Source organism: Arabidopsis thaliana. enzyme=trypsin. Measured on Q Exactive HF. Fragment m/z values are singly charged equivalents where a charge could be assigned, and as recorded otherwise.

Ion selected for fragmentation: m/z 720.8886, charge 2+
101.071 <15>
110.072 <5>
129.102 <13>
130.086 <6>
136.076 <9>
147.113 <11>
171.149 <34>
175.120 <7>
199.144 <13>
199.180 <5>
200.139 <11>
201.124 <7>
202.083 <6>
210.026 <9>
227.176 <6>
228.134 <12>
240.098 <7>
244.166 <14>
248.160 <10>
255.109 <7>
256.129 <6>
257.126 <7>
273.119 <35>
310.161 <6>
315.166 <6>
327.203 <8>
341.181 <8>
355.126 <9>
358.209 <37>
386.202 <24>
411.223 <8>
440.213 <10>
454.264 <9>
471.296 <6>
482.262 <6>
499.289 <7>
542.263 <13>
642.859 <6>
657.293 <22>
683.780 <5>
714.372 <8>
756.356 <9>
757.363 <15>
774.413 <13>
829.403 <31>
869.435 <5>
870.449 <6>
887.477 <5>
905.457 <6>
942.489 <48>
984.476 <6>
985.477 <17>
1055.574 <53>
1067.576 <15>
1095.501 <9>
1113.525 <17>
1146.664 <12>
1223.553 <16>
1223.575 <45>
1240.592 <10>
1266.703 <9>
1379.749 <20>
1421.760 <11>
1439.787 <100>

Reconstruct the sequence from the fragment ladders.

The neutral mass is 1439.763 Da for the 2+ precursor at m/z 720.8886.

y ions in order from the C-terminus, measured from water plus a proton (19.018):
y1 147.113: +128.095 = K
y2 244.166: +97.053 = P
y3 358.209: +114.043 = N
y4 471.296: +113.087 = L/I
y6 714.372: +243.076 = a gap that may be D + Q, or E + N (this step gives no order)
y7 829.403: +115.031 = D
y8 942.489: +113.086 = L/I
y9 1055.574: +113.085 = L/I
Subtract the last y ion from the whole peptide (MH+): 385.20 = unidentified residues

b series, N-terminal end first, starting from the mass of a proton (1.007):
b? 273.119: +272.112 = unidentified residues
b? 386.202: +113.083 = L/I
b? 499.289: +113.087 = L/I

These steps get as far as (272.112 Da)LLLD(243.076 Da)LNPK, leaving the gaps open. Each L may be isoleucine.

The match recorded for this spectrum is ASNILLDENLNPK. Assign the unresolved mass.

272.112 Da is ASN, whose residues add up to 272.112.
243.076 Da is EN, whose residues add up to 243.086.
Calculated mass 1439.762 Da; observed 1439.763 Da.

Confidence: 0.99
Peaks accounted for: 147.113 -> y1; 244.166 -> y2; 358.209 -> y3; 471.296 -> y4; 714.372 -> y6; 829.403 -> y7; 942.489 -> y8; 1055.574 -> y9; 273.119 -> b3; 386.202 -> b4; 499.289 -> b5; 129.102 -> y1-H2O; 130.086 -> y1-NH3; 341.181 -> y3-NH3; 454.264 -> y4-NH3; 255.109 -> b3-H2O; 482.262 -> b5-NH3; 315.166 -> internal-SNI